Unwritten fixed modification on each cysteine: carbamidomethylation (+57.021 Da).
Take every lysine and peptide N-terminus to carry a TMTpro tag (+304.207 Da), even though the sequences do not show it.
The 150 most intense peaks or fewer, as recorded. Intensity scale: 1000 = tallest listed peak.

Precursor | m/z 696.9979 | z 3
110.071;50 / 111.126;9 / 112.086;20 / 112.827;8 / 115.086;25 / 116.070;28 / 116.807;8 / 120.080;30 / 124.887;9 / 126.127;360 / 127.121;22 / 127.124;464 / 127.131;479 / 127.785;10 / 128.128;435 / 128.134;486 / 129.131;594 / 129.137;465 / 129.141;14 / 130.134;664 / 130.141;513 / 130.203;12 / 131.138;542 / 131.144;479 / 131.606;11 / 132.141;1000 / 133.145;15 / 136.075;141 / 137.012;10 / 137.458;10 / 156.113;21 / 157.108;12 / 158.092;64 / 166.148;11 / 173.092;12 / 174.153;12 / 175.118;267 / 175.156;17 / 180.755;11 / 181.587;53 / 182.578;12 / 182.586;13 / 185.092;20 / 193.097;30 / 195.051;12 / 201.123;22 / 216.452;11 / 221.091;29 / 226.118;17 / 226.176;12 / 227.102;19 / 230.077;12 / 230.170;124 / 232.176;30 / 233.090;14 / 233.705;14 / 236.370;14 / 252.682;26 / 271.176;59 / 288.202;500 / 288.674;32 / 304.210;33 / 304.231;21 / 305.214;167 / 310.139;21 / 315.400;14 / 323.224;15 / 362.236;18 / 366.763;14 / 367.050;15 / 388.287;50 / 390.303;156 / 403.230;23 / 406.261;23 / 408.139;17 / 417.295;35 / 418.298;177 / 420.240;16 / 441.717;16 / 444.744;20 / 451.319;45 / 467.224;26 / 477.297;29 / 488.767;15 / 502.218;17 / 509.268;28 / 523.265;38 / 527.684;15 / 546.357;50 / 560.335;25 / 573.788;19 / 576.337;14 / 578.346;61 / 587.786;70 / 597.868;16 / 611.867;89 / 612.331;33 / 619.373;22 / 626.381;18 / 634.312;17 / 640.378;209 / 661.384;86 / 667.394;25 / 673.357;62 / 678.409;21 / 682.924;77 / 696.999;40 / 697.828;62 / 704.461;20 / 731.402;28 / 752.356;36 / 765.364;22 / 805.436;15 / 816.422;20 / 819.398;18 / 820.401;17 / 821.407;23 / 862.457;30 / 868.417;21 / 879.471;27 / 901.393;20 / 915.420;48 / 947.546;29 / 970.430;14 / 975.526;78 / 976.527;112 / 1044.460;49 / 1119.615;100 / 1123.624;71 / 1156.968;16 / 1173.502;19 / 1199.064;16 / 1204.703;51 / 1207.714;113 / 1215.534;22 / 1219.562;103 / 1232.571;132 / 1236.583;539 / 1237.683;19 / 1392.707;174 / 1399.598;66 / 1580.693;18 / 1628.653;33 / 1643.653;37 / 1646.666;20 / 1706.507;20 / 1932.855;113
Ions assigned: y1 +R = 175.118, y2 +L = 288.202, y3 +D = 403.230, y6 +GYE = 752.356, y7 +Y = 915.420, y8 +E = 1044.460, y9 +E = 1173.502, y11 +PE = 1399.598, y13 +DN = 1628.653, b2 +RD = 576.337, b2^2+ = 288.674, b6^2+ = 523.265, b7^2+ +E = 587.786, b12^2+ = 901.393, y1-H2O = 157.108, y1-NH3 = 158.092, y2-NH3 = 271.176, b3-NH3 = 673.357, precursor^3+ = 696.999, internal-YED = 408.139, Imm-R-NH3 = 112.086, Imm-Y = 136.075, intact tag = 305.214, reporter ion = 126.127, reporter ion = 127.121, reporter ion = 127.124, reporter ion = 127.131, reporter ion = 128.128, reporter ion = 128.134, reporter ion = 129.131, reporter ion = 129.137, reporter ion = 129.141, reporter ion = 130.134, reporter ion = 130.141, reporter ion = 131.138, reporter ion = 131.144, reporter ion = 132.141, reporter ion = 133.145
Suggested sequence: RDNPEEEYGYEDLR
Confidence: very strong
Backbone bonds with an ion: 10 of 13
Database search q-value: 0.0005
Protein's organism: Mus musculus

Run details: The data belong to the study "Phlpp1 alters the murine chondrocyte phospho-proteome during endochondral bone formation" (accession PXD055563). Sampled organism(s): Mus musculus. Sample conditions: material: chondrocytes; extract: total protein (unenriched); fraction: 02. The proteins underwent trypsin digestion. Recorded on Orbitrap Fusion Lumos.